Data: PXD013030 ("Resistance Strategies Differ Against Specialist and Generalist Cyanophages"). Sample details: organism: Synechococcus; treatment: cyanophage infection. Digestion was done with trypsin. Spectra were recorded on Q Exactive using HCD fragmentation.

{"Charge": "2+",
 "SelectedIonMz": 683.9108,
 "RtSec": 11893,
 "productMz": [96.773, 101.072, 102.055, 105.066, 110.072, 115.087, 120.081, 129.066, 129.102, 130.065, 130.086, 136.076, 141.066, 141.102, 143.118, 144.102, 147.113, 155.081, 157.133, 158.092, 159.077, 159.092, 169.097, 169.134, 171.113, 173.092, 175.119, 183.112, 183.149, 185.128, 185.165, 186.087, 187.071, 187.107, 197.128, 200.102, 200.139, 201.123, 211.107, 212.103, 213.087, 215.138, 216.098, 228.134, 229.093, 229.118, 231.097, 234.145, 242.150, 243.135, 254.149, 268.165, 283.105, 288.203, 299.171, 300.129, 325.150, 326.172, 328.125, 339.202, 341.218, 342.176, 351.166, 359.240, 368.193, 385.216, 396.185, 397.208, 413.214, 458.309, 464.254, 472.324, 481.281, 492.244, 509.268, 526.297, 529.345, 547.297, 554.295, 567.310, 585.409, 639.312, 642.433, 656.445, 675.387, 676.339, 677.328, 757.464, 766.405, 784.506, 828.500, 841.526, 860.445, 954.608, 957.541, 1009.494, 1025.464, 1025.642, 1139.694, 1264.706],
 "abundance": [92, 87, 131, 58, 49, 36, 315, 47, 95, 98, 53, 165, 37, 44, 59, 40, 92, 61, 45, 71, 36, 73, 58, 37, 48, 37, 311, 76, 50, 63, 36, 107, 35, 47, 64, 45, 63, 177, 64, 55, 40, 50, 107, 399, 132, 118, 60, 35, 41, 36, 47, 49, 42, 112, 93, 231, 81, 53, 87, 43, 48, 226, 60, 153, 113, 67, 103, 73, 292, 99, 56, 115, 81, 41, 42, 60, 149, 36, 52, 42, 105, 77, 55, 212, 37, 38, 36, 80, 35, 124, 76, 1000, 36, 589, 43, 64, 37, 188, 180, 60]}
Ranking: {"INNALGQALLALR": "65%", "INNALGQALLAIR": "35%"}
Neutral mass: 1365.807 Da
Assigned peaks (best match): {"y1": 175.119, "y2": 288.203, "y3": 359.240, "y4": 472.324, "y5": 585.409, "y6": 656.445, "y7": 784.506, "y8": 841.526, "y9": 954.608, "y10": 1025.642, "y11": 1139.694, "b2": 228.134, "b3": 342.176, "b4": 413.214, "b5": 526.297, "y1-NH3": 158.092, "b2-NH3": 211.107, "b3-NH3": 325.150, "b4-NH3": 396.185, "b5-NH3": 509.268, "a2": 200.139, "a4": 385.216, "internal-LG-CO": 143.118, "internal-AL-CO": 157.133, "internal-LG": 171.113, "internal-AL": 185.128, "internal-NA": 186.087, "internal-QA": 200.102, "internal-NN": 229.093, "internal-ALG": 242.150, "internal-NAL": 299.171, "internal-NNA": 300.129, "imm(Q)": 101.072}